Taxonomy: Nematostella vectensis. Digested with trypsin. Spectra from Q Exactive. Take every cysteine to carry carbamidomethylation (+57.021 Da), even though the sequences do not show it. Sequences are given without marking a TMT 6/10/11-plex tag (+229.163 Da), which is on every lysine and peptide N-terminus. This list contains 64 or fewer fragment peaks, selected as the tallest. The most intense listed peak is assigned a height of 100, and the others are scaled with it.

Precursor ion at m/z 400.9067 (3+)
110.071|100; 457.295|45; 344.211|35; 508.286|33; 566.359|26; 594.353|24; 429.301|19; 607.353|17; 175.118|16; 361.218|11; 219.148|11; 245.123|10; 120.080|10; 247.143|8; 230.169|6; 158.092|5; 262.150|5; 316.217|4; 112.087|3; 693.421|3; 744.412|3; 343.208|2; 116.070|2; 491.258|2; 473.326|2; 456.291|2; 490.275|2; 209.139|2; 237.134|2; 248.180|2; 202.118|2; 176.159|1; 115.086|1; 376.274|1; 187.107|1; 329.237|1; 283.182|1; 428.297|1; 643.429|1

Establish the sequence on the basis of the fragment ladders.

The precursor's neutral mass is 1199.698 Da, given m/z 400.9067 and charge 3+.

The y series goes from the C-terminus, and its starting value is water plus a proton (19.018):
y1 175.118: +156.100 = R
y2 262.150: +87.032 = S
y3 361.218: +99.068 = V
y4 508.286: +147.068 = F
y5 607.353: +99.067 = V
y6 744.412: +137.059 = H
Mass difference, last y ion to MH+: 456.29 = possibly A + R, or L/I + N, or Q + V, after taking off the terminal +229.16 (order not shown)

b series, N-terminal residue first, counted from a proton (1.007):
b1 344.211: +343.204 = N with the terminal +229.16
b2 457.295: +113.084 = L/I
b3 594.353: +137.058 = H
b4 693.421: +99.068 = V

The match is NIHVFVSR (calculated mass 1199.698 Da). The masses do not tell L from I, so that choice is not read from the ladders.

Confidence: 0.99
Marked peaks: 175.118 -> y1 +R; 262.150 -> y2 +S; 361.218 -> y3 +V; 508.286 -> y4 +F; 607.353 -> y5 +V; 744.412 -> y6 +H; 344.211 -> b1 +N; 457.295 -> b2 +I; 594.353 -> b3 +H; 693.421 -> b4 +V; 158.092 -> y1-17; 245.123 -> y2-17; 343.208 -> y3-18; 490.275 -> y4-18; 491.258 -> y4-17; 316.217 -> a1; 429.301 -> a2; 566.359 -> a3; 187.107 -> internal VS; 209.139 -> internal HV-28; 219.148 -> internal VF-28; 237.134 -> internal HV; 247.143 -> internal VF; 110.071 -> Imm-H; 112.087 -> Imm-R-17; 120.080 -> Imm-F; 230.169 -> cleaved tag